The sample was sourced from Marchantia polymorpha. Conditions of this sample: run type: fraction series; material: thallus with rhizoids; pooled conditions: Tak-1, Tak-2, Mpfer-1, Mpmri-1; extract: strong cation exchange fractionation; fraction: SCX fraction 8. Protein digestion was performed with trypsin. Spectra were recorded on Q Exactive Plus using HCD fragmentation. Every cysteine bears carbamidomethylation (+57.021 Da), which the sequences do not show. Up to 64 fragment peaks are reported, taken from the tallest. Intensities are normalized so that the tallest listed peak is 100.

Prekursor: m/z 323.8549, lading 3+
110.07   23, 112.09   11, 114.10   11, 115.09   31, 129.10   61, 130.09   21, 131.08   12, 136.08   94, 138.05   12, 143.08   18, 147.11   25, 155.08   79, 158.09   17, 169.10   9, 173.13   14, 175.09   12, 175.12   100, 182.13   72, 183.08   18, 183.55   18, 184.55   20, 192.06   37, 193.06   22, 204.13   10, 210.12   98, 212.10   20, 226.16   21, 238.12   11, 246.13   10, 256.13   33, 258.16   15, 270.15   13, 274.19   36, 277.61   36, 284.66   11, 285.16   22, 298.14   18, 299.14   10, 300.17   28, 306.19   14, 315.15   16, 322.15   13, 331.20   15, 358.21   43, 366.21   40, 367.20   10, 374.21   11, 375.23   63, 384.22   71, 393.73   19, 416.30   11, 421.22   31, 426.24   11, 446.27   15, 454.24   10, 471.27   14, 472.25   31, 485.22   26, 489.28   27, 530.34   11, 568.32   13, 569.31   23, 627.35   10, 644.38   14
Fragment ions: 175.12 (y(1)), 384.22 (b(4)), 375.23 (y(3)), 366.21 (b(4)-H2O), 274.19 (y(2)), 256.13 (int(PGT)), 472.25 (y(4)-NH3), 489.28 (y(4)), 569.31 (y(5)-NH3), 285.16 (y(5)-NH3 2+), 226.16 (b(2)), 158.09 (y(1)-NH3), 471.27 (y(4)-H2O), 568.32 (y(5)-H2O), 112.09 (Imm-R-NH3), 238.12 (int(PGT-H2O)), 284.66 (y(5)-H2O 2+), 367.20 (b(4)-NH3)
First choice: KPGTPNTVR (secure, 99%)
PTMs: none
Calculated monoisotopic mass: 968.5403 Da
Precursor error: +2.6 ppm
Explained intensity: 33%
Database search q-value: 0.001
Measured neutral mass: 968.543 Da
Residues the ladder does not order: K1-P2, G3-T4